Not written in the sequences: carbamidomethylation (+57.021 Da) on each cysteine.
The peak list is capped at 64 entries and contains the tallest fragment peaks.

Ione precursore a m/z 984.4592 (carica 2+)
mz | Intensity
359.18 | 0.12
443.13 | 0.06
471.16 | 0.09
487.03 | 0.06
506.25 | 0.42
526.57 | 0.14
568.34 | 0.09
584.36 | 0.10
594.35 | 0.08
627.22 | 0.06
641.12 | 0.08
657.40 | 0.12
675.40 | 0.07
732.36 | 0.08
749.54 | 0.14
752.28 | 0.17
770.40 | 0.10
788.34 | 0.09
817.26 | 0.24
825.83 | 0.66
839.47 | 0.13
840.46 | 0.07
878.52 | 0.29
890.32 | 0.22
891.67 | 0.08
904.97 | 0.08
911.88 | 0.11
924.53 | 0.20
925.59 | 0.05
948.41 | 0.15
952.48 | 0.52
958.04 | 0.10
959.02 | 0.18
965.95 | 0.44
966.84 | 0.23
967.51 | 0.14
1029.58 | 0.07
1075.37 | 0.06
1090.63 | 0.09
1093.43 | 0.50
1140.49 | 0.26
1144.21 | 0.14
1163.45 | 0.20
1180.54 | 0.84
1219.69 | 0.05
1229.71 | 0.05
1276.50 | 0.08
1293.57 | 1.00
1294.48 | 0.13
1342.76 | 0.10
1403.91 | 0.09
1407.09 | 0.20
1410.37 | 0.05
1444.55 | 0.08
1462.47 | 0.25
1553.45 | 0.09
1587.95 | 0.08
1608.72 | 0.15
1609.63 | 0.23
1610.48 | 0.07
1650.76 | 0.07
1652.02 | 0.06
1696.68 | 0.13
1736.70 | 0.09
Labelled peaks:
  359.18 y3
  506.25 y4
  749.54 y6
  878.52 y7
  1093.43 y9
  1180.54 y10
  1293.57 y11
  1650.76 y14
  825.83 y14 2+
  890.32 y15 2+
  675.40 b6
  788.34 b7
  1090.63 b10
  1219.69 b11
  1462.47 b13
  1609.63 b14
  1696.68 b15
  732.36 y6-NH3
  1075.37 y9-H2O
  1163.45 y10-NH3
  1276.50 y11-NH3
  657.40 b6-H2O
  770.40 b7-H2O
  1444.55 b13-H2O
  1294.48 y11 iso1
  1610.48 b14 iso1
Hits:
- TSEPFILSSQENEM[Oxidation]SPR: 99%
Modifications: oxidation on M14; Monoisotopic mass: 1966.8942 Da; Precursor error: +4.9 ppm; Intensity explained: 54%; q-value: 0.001; Protein's organism: Trypanosoma brucei; Measured neutral mass: 1966.904 Da; Residues whose order the peaks leave open: T1-S2, P4-I6, S9-Q10, N12-E13, P16-R17

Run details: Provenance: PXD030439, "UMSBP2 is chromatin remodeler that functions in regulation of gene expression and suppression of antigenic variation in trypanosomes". This sample is of Trypanosoma brucei origin. Experimental condition: material: cell lysate; treatment: affinity pull-down with TbUMSBP2 bait; extract: high-salt eluate, SDS-PAGE gel band, tryptic digest. The peptides result from digestion with trypsin. For these measurements the instrument was LTQ Orbitrap and fragmentation was done by CID. The fragment scans are low resolution (about ±0.5 m/z).